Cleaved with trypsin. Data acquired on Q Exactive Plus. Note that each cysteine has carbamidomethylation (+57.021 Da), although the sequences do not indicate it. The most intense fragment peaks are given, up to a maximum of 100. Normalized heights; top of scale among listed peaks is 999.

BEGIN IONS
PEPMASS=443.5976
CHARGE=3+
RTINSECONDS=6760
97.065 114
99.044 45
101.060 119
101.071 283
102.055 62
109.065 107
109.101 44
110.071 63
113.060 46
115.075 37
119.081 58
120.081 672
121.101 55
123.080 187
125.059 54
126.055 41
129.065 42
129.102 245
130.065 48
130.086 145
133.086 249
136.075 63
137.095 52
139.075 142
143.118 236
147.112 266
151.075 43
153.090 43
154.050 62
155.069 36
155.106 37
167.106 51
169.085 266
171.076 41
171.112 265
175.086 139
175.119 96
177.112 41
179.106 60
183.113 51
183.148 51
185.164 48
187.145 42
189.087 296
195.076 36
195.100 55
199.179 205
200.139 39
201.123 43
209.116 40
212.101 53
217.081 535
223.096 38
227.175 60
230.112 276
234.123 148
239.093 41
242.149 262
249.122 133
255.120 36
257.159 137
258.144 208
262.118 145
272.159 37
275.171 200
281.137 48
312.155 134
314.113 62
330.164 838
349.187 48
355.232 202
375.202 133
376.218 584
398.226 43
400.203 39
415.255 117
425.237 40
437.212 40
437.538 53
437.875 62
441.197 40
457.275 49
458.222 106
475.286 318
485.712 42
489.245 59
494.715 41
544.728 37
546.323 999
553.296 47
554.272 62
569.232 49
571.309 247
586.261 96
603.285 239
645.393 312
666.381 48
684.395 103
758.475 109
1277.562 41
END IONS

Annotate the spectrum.
101.071 -> imm Q, 102.055 -> imm E, 129.102 -> y1-H2O, 130.086 -> y1-NH3, 143.118 -> internal VA-CO, 147.112 -> y1, 171.112 -> internal VA, 183.113 -> internal VT-H2O, 189.087 -> a2, 199.179 -> internal LI-CO, 201.123 -> internal VT, 212.101 -> internal TQ-H2O, 217.081 -> b2, 227.175 -> internal LI, 230.112 -> internal TQ, 242.149 -> internal IQ, 257.159 -> y2-H2O, 258.144 -> y2-NH3, 272.159 -> internal AVT, 275.171 -> y2, 312.155 -> b3-H2O, 330.164 -> b3, 355.232 -> internal LIQ, 376.218 -> y3, 425.237 -> b4-H2O, 457.275 -> y4-H2O, 475.286 -> y4, 546.323 -> y5, 553.296 -> b5-H2O, 571.309 -> b5, 645.393 -> y6, 666.381 -> b6-H2O, 684.395 -> b6, 758.475 -> y7

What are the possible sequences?
SELIQLVAVTQK [99%]

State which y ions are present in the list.
y1, y2, y3, y4, y5, y6 and y7.

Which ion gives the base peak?
That peak, m/z 546.323, is y5: the last 5 residues (AVTQK), charge 1+.

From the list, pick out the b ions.
b2, b3, b5 and b6.

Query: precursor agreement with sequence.
m/z calculated: 443.5976. Resulting error: -0.1 ppm.